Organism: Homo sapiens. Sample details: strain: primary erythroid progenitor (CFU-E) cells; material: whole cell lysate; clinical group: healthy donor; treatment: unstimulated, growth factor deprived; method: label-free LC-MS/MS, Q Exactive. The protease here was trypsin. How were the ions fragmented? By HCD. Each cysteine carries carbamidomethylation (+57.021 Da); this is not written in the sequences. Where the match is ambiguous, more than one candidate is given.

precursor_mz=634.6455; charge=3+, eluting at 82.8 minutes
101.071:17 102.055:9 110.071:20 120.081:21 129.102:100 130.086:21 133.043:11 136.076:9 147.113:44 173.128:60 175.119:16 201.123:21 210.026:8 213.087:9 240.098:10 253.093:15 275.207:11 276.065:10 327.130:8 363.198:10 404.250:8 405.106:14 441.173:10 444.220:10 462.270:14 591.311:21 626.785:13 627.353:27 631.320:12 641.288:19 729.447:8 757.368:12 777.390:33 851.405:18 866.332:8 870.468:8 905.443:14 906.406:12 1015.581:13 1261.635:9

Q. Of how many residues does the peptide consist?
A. Residue count: 16.

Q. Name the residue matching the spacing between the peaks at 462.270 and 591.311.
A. The spacing of 129.041 matches glutamate (E), whose residue mass is 129.043.

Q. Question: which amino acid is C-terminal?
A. Arginine (R).

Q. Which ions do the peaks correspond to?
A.
175.119,y1 +R
363.198,y3 +TS
462.270,y4 +V
591.311,y5 +E
777.390,y6 +W
905.443,y7 +Q
1261.635,y10 +PMK
631.320,y10++
757.368,y12++ +HD
851.405,y14++ +TS
201.123,b2 +SL
641.288,b6
444.220,y7-H2O++
173.128,a2
213.087,internal DP
253.093,internal HD
441.173,internal TSHD
101.071,Imm-Q
102.055,Imm-E
110.071,Imm-H

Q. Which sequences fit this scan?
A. SLTSHDPMKQWEVTSR
Assignment confidence: confident

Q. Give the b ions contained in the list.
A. b2 and b6.

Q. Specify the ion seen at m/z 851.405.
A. m/z 851.405 = y14++; the last 14 residues (TSHDPMKQWEVTSR), charge 2+.

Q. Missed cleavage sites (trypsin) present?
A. 1 left uncut: after K9.

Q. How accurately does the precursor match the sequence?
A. Calculation gives m/z 634.6440, hence an error of +2.4 ppm.